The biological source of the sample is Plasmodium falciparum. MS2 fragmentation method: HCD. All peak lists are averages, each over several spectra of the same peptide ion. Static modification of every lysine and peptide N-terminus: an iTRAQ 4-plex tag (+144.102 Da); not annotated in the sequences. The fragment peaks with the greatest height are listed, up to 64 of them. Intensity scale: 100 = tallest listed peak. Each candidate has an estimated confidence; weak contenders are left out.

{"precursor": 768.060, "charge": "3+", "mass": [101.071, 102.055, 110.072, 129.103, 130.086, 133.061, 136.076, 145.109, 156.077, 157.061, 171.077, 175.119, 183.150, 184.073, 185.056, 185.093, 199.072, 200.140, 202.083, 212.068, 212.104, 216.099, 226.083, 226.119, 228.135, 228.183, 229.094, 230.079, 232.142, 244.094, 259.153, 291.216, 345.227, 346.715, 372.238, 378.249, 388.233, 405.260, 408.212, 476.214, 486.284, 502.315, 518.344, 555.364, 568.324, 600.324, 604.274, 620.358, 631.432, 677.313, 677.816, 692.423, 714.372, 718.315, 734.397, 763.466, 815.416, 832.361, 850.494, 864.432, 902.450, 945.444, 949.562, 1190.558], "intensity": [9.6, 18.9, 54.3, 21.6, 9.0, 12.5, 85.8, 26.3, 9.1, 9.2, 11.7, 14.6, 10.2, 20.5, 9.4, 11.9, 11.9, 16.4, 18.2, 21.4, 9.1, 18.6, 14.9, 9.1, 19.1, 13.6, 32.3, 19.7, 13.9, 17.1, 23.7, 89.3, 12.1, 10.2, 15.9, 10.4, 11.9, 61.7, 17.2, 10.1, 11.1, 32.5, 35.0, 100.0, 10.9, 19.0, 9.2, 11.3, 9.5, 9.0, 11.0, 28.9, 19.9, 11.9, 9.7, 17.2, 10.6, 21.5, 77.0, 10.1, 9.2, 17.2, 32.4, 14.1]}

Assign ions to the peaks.
ion	m/z
immonium H	110.072
immonium Y	136.076
intact tag	145.109
y1	175.119
SN-H2O internal	184.073
IN-CO internal	200.140
SN internal	202.083
NT internal	216.099
IN internal	228.135
NN internal	229.094
y2	232.142
b1	259.153
y3	345.227
y6(2+)	346.715
b2	372.238
b3	486.284
y5	555.364
b4	600.324
y6	692.423
b5	714.372
y7	763.466
b6	815.416
y8	850.494
b7	902.450
y9	949.562
b10	1190.558

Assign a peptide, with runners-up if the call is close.
#1 NINNNTSSSNYVSAHPIIGR [confident, 99%]

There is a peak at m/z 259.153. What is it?
m/z 259.153 is due to b1, that is, the first residue (N), charge 1+.